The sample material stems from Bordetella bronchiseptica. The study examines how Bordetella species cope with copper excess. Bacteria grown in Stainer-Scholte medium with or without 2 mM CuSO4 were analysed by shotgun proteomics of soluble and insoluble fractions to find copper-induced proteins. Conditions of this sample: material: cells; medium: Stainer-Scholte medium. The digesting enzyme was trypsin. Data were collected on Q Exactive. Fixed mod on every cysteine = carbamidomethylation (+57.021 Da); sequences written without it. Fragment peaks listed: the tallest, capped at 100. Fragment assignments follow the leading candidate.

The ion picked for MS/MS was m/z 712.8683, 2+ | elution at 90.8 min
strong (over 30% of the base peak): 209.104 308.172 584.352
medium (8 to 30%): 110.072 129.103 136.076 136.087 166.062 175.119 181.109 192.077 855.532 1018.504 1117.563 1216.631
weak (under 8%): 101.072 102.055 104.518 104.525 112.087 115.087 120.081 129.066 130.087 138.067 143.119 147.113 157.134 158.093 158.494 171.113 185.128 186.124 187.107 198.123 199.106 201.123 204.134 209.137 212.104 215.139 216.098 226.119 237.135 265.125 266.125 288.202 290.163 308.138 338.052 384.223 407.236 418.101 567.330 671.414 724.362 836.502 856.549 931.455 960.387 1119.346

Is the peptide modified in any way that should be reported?
No reportable modification.

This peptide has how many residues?
It has 13 residues.

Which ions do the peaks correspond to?
175.119,y1+
288.202,y2+
584.352,y5+
931.455,y8+
1018.504,y9+
1117.563,y10+
1216.631,y11+
209.104,b2+
308.172,b3+
407.236,b4+
158.093,y1-NH3+
567.330,y5-NH3+
290.163,b3-H2O+
181.109,a2+
157.134,internal AL-CO
185.128,internal AL
187.107,internal VS
198.123,internal PQ-CO
226.119,internal PQ
237.135,internal HV
101.072,Q immonium
110.072,H immonium
112.087,R-NH3 immonium

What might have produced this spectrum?
AHVVSMTDPQALR
How sure: very strong

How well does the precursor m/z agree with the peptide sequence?
The error is -1.5 ppm, given a calculated m/z of 712.8694.

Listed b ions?
b2, b3 and b4.